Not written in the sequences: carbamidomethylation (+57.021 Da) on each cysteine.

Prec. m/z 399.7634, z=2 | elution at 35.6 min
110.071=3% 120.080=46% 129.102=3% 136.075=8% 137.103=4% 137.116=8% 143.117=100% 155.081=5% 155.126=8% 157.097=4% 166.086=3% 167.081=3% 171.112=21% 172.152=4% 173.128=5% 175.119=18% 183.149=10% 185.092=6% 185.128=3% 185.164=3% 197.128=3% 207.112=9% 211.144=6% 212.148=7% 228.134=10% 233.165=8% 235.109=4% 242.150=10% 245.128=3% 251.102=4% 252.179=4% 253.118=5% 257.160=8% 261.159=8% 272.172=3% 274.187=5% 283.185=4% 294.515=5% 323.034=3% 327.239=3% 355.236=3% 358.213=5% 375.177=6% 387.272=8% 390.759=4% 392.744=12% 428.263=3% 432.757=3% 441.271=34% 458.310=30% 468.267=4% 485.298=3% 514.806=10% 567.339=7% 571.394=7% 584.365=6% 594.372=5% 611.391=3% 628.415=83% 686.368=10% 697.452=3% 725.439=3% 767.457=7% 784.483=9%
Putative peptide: GIGLAIVR (prob. 0.99)
Chemical formula: C36H67N11O9
Monoisotopic mass: 797.5123 Da
Precursor error: -0.1 ppm
Share of listed intensity explained: 49%
Bonds covered: 6 of 7
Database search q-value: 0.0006
Source protein: Carbonyl reductase [NADPH] 1 (CBR1, P16152)
Species: Homo sapiens
Precursor neutral mass: 797.512 Da
Fragment assignments:
143.117 a(2)
171.112 b(2)
175.119 y(1)
185.128 internal LA
228.134 b(3)
242.150 internal GLA
257.160 y(2)-NH3
274.187 y(2)
355.236 internal IGLA
387.272 y(3)
390.759 parent-H2O 2+
458.310 y(4)
571.394 y(5)
611.391 y(6)-NH3
628.415 y(6)

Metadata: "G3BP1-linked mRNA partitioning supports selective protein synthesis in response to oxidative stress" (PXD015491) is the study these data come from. The origin of the sample is Homo sapiens. Conditions of this sample: strain: PC-3; material: cells; extract: streptavidin pull-down of APEX-biotinylated proteins; silac mix: light empty-vector APEX control and heavy APEX-G3BP1. The proteins underwent trypsin digestion. Fragment spectra were generated by HCD and measured on Orbitrap Fusion Lumos.